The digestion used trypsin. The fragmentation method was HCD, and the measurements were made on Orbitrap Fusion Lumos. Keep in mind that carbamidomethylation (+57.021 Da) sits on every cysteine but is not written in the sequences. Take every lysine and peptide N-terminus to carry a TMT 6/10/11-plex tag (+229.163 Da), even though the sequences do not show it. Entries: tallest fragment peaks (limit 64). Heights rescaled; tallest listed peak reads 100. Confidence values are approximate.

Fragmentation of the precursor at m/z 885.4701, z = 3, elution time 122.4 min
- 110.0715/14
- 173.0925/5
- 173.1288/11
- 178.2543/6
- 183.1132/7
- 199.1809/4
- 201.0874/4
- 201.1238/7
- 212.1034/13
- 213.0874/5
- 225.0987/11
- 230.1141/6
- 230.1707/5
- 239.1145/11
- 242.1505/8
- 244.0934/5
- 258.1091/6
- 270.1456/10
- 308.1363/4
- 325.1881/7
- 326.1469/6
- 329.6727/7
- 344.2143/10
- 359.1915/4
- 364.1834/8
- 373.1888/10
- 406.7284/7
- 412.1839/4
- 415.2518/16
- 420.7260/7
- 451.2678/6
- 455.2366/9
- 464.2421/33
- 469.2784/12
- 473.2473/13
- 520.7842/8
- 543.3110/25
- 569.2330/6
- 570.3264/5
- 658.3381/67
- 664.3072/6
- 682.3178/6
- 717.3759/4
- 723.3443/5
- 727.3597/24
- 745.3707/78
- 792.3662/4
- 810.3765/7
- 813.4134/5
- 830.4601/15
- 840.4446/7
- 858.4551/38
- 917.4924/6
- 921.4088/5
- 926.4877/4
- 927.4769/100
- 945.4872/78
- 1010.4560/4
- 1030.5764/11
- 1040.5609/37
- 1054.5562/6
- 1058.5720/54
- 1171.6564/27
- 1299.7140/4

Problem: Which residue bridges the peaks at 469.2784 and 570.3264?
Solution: The interval measures 101.0480 and matches threonine (T), residue mass 101.0477.

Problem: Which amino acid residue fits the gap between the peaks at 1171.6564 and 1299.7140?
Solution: The separation is 128.0576, consistent with glutamine (Q) at residue mass 128.0586.

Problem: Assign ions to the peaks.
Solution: 469.2784 y4 | 570.3264 y5 | 813.4134 y7 | 1054.5562 y10 | 344.2143 b1 | 415.2518 b2 | 543.3110 b3 | 658.3381 b4 | 745.3707 b5 | 858.4551 b6 | 945.4872 b7 | 1058.5720 b8 | 1171.6564 b9 | 1299.7140 b10 | 451.2678 y4-H2O | 455.2366 y8-NH3(2+) | 727.3597 b5-H2O | 840.4446 b6-H2O | 927.4769 b7-H2O | 1040.5609 b8-H2O | 717.3759 a5 | 830.4601 a6 | 917.4924 a7 | 1030.5764 a8 | 173.0925 TA internal | 173.1288 SI-CO internal | 183.1132 SI-H2O internal | 201.0874 AE internal | 201.1238 SI internal | 212.1034 QT-H2O internal | 225.0987 HS internal | 230.1141 QT internal | 239.1145 TH internal | 242.1505 IQ internal | 244.0934 QD internal | 258.1091 AEG internal | 308.1363 THS-H2O internal | 326.1469 THS internal | 110.0715 imm H | 230.1707 intact tag

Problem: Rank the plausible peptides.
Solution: NAQDSISLIQTAEGALNETHSIL
ID confidence: 0.99